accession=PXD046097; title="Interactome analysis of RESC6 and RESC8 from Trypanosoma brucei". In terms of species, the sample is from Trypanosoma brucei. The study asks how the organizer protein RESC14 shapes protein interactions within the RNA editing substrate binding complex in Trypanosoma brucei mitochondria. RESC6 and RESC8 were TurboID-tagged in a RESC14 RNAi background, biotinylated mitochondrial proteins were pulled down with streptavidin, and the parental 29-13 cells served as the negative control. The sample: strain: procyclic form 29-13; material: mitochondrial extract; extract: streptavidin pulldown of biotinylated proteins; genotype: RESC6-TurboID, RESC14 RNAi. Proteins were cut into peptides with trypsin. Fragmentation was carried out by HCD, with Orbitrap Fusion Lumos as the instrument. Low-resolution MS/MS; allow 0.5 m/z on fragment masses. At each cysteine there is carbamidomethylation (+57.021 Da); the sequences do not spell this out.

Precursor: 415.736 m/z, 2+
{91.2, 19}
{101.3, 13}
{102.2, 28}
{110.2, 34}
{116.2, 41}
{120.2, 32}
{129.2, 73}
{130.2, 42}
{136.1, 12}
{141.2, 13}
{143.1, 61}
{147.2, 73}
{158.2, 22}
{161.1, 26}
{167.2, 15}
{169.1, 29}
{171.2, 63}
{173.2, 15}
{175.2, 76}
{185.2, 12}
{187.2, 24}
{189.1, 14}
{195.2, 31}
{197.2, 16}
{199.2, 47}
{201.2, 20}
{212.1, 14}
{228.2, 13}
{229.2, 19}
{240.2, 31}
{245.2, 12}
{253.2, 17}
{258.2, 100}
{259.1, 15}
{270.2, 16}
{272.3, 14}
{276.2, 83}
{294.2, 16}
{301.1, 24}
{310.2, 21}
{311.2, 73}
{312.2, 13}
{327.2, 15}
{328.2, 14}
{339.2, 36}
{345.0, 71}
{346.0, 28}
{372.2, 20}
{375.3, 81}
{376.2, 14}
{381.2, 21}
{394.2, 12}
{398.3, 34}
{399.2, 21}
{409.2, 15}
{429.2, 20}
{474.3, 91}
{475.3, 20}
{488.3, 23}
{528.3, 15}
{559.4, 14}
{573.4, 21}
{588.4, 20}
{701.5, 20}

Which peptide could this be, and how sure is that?
EGAVVVEK (99%)

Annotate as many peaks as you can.
147.2 y1 +K; 276.2 y2 +E; 375.3 y3 +V; 474.3 y4 +V; 573.4 y5 +V; 701.5 y7 +GA; 187.2 b2 +EG; 258.2 b3 +A; 129.2 y1-H2O; 169.1 b2-H2O; 240.2 b3-H2O; 339.2 b4-H2O; 376.2 y3 isotope; 475.3 y4 isotope

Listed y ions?
y1, y2, y3, y4, y5 and y7.

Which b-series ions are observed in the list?
b2 and b3.